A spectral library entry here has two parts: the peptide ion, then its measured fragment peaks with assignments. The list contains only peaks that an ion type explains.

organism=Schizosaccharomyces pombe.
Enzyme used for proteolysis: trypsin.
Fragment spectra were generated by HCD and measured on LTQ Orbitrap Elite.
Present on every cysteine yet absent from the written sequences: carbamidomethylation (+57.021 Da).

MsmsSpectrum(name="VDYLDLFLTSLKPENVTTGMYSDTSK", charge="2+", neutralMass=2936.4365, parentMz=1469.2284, mz_values=[335.19, 392.18, 450.22, 537.25, 606.27, 691.36, 700.31, 719.36, 866.42, 888.38, 979.52, 989.43, 1062.54, 1080.56, 1090.47, 1110.04, 1149.57, 1166.59, 1224.08, 1262.66, 1280.65, 1303.57, 1353.66, 1362.19, 1408.77, 1419.67, 1460.22, 1460.72, 1529.68, 1657.76, 1770.83, 1847.96, 1857.87, 1958.93], intensity_values=[17, 4, 5, 14, 6, 4, 17, 14, 26, 14, 18, 8, 6, 17, 15, 7, 10, 21, 8, 18, 12, 6, 6, 18, 4, 5, 36, 84, 100, 31, 12, 10, 20, 17], assignment=["y3", "int(DYL)", "y4", "y5", "b5", "a6", "y6", "b6", "b7", "y8", "b8", "y9", "b9-H2O", "b9", "y10", "y20 2+", "b10-H2O", "y21 2+", "y22 2+", "b11-H2O", "y23 2+", "y12", "y24-NH3 2+", "y24 2+", "b12", "y25 2+", "precursor-H2O 2+", "precursor-NH3 2+", "y14", "y15", "y16", "b16", "y17", "y18"])
Assignment confidence: 0.99

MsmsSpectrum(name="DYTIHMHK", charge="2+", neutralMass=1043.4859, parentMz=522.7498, mz_values=[129.10, 130.09, 136.08, 147.11, 187.14, 215.14, 251.10, 266.16, 269.11, 276.64, 279.10, 284.17, 333.18, 362.13, 374.70, 380.15, 383.70, 406.16, 415.21, 456.23, 465.24, 475.22, 483.24, 513.74, 552.27, 602.29, 630.29, 665.35, 748.39, 761.32, 766.40, 870.39, 898.39], intensity_values=[10, 6, 17, 22, 6, 2, 100, 7, 5, 3, 34, 23, 7, 15, 14, 25, 31, 3, 16, 7, 27, 5, 5, 40, 34, 3, 11, 30, 6, 9, 60, 5, 12], assignment=["y1-H2O", "y1-NH3", "Imm-Y", "y1", "int(TI-CO)", "int(TI)", "a2", "y2-H2O", "int(HM)", "y4 2+", "b2", "y2", "y5 2+", "b3-H2O", "y6-H2O 2+", "b3", "y6 2+", "int(HMH)", "y3", "y7-H2O 2+", "y7 2+", "b4-H2O", "int(TIHM)", "precursor-H2O 2+", "y4", "a5", "b5", "y5", "y6-H2O", "b6", "y6", "a7", "b7"])
Assignment confidence: 0.99

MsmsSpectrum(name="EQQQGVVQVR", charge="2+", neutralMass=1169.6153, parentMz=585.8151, mz_values=[175.12, 230.11, 240.10, 241.08, 257.12, 258.11, 274.19, 314.15, 368.16, 369.14, 385.18, 385.22, 386.17, 393.24, 402.25, 448.75, 457.26, 484.29, 496.21, 501.31, 514.23, 521.29, 553.24, 571.25, 576.81, 577.30, 600.38, 652.31, 653.29, 657.40, 670.32, 751.37, 768.44, 769.39, 785.46, 896.50, 913.52, 978.50, 996.51], intensity_values=[16, 2, 39, 5, 15, 22, 14, 1, 30, 2, 12, 2, 8, 3, 42, 12, 14, 1, 12, 62, 2, 3, 19, 2, 2, 7, 14, 10, 2, 100, 3, 4, 7, 1, 63, 12, 50, 2, 1], assignment=["y1", "a2", "b2-H2O", "b2-NH3", "int(QQ)", "b2", "y2", "int(QQG)", "b3-H2O", "b3-NH3", "int(QQQ)", "y3-NH3", "b3", "y7 2+", "y3", "y8-NH3 2+", "y8 2+", "y4-NH3", "b4-H2O", "y4", "b4", "y9 2+", "b5-H2O", "b5", "precursor-H2O 2+", "precursor-NH3 2+", "y5", "b6-H2O", "b6-NH3", "y6", "b6", "b7-H2O", "y7-NH3", "b7", "y7", "y8-NH3", "y8", "b9-H2O", "b9"])
Assignment confidence: 0.99

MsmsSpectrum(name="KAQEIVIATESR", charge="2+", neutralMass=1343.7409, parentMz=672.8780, mz_values=[175.12, 200.14, 262.15, 311.17, 328.20, 329.14, 439.23, 440.21, 457.24, 492.24, 552.31, 563.28, 564.30, 573.31, 669.39, 676.36, 775.43, 782.47, 853.52, 888.51, 1017.55, 1145.61, 1216.65], intensity_values=[17, 28, 68, 9, 25, 10, 10, 15, 34, 32, 10, 60, 31, 37, 53, 89, 88, 28, 23, 100, 87, 68, 91], assignment=["y1", "b2", "y2", "b3-NH3", "b3", "int(AQE)", "b4-H2O", "b4-NH3", "b4", "y4", "b5-H2O", "y5", "y10-H2O 2+", "y10 2+", "b6", "y6", "y7", "b7", "b8", "y8", "y9", "y10", "y11"])
Assignment confidence: 0.99

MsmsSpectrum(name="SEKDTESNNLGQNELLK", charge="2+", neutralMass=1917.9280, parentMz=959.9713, mz_values=[129.10, 147.11, 260.20, 460.21, 616.37, 690.30, 765.32, 773.83, 801.44, 851.93, 916.47, 950.96, 951.47, 1028.56, 1142.60, 1229.64, 1417.60, 1459.71, 1574.74], intensity_values=[30, 24, 12, 36, 14, 23, 13, 25, 50, 41, 27, 37, 100, 18, 29, 31, 16, 28, 24], assignment=["y1-H2O", "y1", "y2", "b4", "y5", "b6", "b14-NH3 2+", "b14 2+", "y7", "y15 2+", "y16 2+", "precursor-H2O 2+", "precursor-NH3 2+", "y9", "y10", "y11", "b13", "y13", "y14"])
Assignment confidence: 0.99